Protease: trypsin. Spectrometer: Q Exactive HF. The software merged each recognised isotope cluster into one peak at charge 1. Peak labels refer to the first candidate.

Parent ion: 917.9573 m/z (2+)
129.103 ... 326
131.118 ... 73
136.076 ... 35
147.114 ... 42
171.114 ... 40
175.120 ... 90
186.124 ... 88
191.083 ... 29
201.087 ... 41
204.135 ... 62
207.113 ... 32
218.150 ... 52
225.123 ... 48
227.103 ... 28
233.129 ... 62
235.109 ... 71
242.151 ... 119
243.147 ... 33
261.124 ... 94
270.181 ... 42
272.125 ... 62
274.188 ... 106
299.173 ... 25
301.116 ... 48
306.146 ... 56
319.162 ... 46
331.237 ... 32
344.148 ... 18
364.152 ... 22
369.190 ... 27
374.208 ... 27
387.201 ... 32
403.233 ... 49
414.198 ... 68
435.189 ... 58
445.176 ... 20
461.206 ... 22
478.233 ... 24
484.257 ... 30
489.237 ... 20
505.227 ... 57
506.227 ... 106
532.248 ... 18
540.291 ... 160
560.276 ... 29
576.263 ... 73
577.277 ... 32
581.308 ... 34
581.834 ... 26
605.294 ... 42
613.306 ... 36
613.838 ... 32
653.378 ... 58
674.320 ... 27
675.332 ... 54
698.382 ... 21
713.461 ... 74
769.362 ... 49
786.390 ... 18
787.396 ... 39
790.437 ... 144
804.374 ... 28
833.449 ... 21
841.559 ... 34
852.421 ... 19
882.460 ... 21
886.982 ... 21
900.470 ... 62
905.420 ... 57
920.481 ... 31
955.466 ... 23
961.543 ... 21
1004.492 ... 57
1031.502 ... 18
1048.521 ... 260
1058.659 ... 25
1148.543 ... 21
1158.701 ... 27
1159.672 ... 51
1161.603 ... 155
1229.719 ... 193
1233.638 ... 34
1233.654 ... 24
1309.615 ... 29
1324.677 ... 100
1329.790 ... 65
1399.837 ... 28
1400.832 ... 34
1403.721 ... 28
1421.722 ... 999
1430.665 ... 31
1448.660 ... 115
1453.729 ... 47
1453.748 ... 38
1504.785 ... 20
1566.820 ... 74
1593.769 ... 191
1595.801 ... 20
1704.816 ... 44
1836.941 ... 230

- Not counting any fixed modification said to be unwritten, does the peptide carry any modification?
  No modifications to list.

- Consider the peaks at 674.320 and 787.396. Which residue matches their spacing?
  The gap amounts to 113.076; the matching residue is leucine or isoleucine (L/I) at residue mass 113.084.

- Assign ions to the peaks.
  - 175.120: y1 +R
- 274.188: y2 +V
- 403.233: y3 +E
- 540.291: y4 +H
- 653.378: y5 +I
- 790.437: y6 +H
- 1048.521: y8 +EE
- 1161.603: y9 +I
- 581.308: y9^2
- 1324.677: y10 +Y
- 1421.722: y11 +P
- 1593.769: y13 +GD
- 242.151: b2 +LQ
- 299.173: b3 +G
- 414.198: b4 +D
- 674.320: b6 +PY
- 787.396: b7 +I
- 1031.502: y8-NH3
- 1403.721: y11-H2O
- 1704.816: y14-NH3
- 852.421: y14-H2O^2
- 225.123: b2-NH3
- 233.129: int. PY-CO
- 261.124: int. PY
- 301.116: int. QGD
- 374.208: int. PYI
- 489.237: int. DPYI
- 136.076: Imm-Y

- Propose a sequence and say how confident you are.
  LQGDPYIEEHIHEVR, almost certain, 99%

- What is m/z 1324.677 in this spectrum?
  For m/z 1324.677, the assignment is y10: the last 10 residues (YIEEHIHEVR), charge 1+.